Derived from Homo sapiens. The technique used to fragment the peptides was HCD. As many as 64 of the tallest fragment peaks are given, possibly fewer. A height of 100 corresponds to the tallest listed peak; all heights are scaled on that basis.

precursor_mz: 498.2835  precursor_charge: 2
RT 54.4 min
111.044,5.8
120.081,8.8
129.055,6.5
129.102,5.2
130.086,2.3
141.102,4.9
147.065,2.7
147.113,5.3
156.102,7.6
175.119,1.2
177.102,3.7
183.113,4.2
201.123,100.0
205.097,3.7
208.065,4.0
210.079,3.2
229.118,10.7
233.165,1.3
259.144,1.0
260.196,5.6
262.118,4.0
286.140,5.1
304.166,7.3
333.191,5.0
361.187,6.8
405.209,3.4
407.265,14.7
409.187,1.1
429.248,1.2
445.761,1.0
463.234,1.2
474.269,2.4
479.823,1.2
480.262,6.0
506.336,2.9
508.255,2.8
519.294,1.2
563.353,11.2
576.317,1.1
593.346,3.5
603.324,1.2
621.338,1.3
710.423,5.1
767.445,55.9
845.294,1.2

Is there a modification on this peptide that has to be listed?
No.

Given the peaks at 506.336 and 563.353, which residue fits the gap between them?
The gap comes to 57.017. The residue that fits is glycine (G), residue mass 57.021.

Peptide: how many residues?
9 amino acid residues.

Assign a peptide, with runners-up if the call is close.
DIGFGVFLK
Estimated probability: 0.99
Other possibilities: n/a

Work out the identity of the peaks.
y1+ +K 147.113, y2+ +L 260.196, y3+ +F 407.265, y4+ +V 506.336, y5+ +G 563.353, y6+ +F 710.423, y7+ +G 767.445, b2+ +DI 229.118, b3+ +G 286.140, y1-H2O+ 129.102, y1-NH3+ 130.086, a2+ 201.123, internal GF-CO 177.102, internal GF 205.097, internal GFG 262.118, internal FGV 304.166, internal GFGV 361.187, immonium F 120.081